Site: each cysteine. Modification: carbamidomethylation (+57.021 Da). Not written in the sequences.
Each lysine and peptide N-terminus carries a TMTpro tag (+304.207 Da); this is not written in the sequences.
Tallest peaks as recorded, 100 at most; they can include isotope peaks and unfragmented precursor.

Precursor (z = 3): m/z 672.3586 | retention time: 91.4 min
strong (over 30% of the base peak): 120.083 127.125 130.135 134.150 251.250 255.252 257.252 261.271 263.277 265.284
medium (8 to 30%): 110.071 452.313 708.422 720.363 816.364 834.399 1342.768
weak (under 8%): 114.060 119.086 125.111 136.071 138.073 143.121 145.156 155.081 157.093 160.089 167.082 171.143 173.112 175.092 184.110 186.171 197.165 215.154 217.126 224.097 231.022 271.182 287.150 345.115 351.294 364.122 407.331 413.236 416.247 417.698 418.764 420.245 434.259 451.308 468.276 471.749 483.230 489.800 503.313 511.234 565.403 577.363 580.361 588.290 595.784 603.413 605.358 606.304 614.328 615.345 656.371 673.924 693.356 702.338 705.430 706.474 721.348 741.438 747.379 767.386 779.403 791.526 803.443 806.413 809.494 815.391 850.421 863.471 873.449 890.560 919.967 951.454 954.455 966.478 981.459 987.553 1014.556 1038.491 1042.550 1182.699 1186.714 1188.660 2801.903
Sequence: EDGNNFGVAVQEK
Match confidence: highly likely
Modified residues: only the fixed ones
Chemical formula: C75[13C]14H141N19[15N]4O29
Calculated mass: 2014.0617 Da
Mass error: -3.8 ppm
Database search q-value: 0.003
Neutral mass: 2014.054 Da
Cleavage: one end was not made by the enzyme
Order not shown by the fragments: D2-G3, V8-V10, E12-K13
Peak annotations:
immonium F	120.083
reporter	127.125
reporter	130.135
reporter	134.150
b1	434.259
y2	580.361
b3-H2O	588.290
b3	606.304
b4-H2O	702.338
y3	708.422
b4	720.363
b5	834.399
b6	981.459
b7	1038.491

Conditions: Source species: Cricetulus griseus. Experimental condition: run type: fraction series; strain: CHO-K1 GS; material: cells; extract: tryptic peptides, high pH reversed-phase fraction; fraction: fraction 2. Proteolysis: trypsin. Instrument used: timsTOF Pro.